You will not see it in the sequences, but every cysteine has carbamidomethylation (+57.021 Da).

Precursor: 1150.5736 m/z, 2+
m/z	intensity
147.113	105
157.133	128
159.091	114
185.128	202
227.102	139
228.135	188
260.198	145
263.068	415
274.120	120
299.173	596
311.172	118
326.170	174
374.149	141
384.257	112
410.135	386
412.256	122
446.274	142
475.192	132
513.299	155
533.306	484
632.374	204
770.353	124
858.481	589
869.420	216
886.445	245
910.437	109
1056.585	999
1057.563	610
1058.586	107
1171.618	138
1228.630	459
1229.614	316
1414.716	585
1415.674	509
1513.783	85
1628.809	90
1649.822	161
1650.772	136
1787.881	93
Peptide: ALNLTCNVWGDPTPEVSWLK (very high)
Molecular formula: C104H158N26O31S; Precursor error: +0.8 ppm; Intensity explained: 68%; Bond coverage: 15 of 19; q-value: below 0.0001; From protein: Myomesin-1 (Myom1, A0A8I6GBP8); Location: 1593-1612; Protein's organism: Rattus norvegicus
Labelled peaks: y1 at 147.113, a2 at 157.133, imm W at 159.091, b2 at 185.128, PE internal at 227.102, LN internal at 228.135, y2 at 260.198, SW internal at 274.120, b3 at 299.173, PEV internal at 326.170, CNV internal at 374.149, b4 at 412.256, y3 at 446.274, b5 at 513.299, y4 at 533.306, y5 at 632.374, b7-NH3 at 770.353, y7 at 858.481, b8-NH3 at 869.420, b8 at 886.445, y9 at 1056.585, y10 at 1171.618, y11 at 1228.630, y12 at 1414.716, y13 at 1513.783, b15-H2O at 1650.772

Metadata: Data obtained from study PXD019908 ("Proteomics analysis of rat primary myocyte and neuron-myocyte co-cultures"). The sample comes from Rattus norvegicus. Digestion of the proteins employed trypsin. Data were collected on Q Exactive.